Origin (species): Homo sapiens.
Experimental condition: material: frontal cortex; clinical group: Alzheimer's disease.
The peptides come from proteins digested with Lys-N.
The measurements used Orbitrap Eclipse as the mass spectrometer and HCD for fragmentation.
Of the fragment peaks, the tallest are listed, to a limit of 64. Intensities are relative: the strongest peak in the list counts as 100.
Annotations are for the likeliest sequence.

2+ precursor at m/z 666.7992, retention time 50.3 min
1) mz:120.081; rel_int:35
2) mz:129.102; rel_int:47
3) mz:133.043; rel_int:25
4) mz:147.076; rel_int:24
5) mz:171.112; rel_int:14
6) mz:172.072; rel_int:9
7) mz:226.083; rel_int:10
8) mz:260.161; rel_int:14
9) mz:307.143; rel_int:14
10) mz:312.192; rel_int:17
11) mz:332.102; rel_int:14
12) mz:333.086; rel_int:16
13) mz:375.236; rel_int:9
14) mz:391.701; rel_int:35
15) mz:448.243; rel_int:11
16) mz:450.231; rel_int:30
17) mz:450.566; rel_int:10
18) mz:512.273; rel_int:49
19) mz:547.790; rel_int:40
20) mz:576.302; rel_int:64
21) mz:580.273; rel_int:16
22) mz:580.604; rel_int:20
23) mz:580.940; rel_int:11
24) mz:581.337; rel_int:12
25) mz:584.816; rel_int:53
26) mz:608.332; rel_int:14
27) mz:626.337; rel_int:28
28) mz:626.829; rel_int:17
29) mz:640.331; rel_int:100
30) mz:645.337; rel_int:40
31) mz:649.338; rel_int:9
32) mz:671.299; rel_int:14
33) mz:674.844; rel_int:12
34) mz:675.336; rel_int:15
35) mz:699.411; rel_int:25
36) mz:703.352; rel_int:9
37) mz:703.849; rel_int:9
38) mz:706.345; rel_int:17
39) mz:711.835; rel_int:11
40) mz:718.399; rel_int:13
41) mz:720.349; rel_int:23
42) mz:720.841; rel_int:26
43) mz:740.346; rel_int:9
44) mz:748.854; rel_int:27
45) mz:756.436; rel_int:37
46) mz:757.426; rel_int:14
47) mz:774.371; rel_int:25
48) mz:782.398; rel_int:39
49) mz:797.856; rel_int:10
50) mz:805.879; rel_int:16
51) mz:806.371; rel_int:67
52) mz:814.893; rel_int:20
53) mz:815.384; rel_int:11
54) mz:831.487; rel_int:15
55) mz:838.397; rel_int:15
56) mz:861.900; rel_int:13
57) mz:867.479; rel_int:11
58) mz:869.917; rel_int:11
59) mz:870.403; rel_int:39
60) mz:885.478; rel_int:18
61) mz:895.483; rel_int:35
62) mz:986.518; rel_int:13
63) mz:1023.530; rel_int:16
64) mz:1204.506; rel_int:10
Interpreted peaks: y2 at 307.143, y9 at 1204.506, y1-H2O at 129.102, imm(F) at 120.081, imm(C(cam)) at 133.043
Assignment: KSC(+57.02)FLC(+57.02)MVC(+57.02)K
Match probability: 60%
Neutral mass: 1331.584 Da
Likely interfering peptide: M(+15.99)REIVHIQAGQC(+57.02)GNQIGA (3+), giving y2 at 147.076, y3 at 260.161, b5 at 645.337, b6 at 782.398, b7 at 895.483